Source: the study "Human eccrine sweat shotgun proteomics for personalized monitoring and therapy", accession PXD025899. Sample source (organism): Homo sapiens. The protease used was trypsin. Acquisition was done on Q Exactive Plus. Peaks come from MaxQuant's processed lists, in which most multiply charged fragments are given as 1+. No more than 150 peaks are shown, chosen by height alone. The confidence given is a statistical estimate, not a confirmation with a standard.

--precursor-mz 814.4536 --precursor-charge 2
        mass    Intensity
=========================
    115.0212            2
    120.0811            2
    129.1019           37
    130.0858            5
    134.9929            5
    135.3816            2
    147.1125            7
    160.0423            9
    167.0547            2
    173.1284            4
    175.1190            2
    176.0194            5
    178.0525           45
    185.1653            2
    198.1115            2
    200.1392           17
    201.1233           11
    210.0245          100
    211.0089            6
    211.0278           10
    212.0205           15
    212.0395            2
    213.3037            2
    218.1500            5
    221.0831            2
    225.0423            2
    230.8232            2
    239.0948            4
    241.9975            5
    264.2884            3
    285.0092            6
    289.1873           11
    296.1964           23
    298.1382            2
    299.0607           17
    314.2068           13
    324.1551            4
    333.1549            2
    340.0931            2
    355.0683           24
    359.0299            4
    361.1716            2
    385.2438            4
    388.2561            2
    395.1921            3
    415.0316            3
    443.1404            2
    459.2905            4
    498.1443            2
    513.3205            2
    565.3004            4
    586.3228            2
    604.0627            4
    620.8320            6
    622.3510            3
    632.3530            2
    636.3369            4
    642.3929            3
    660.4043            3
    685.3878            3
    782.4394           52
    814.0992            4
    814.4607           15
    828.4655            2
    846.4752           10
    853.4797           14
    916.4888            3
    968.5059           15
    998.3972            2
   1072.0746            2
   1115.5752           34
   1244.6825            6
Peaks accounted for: 147.1125 y1; 218.1500 y2; 289.1873 y3; 388.2561 y4; 459.2905 y5; 685.3878 y7; 782.4394 y8; 853.4797 y9; 968.5059 y10; 1115.5752 y11; 201.1233 b2; 314.2068 b3; 385.2438 b4; 660.4043 b6; 846.4752 b8; 620.8320 b12^2; 129.1019 y1-H2O; 130.0858 y1-NH3; 200.1392 y2-H2O; 296.1964 b3-H2O; 642.3929 b6-H2O; 828.4655 b8-H2O; 173.1284 a2; 814.4607 precursor^2; 298.1382 internal PEA; 324.1551 internal PPE; 395.1921 internal APPE; 565.3004 internal PPEAVA; 120.0811 imm F
Plausible peptides:
#1 LSLAKFDAPPEAVAAK - near certain, 99%
Mods: none
Calculated monoisotopic mass: 1626.8981 Da
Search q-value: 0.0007
Measured neutral mass: 1626.893 Da
Order not fixed by the main ion series: L1-S2, P10-E11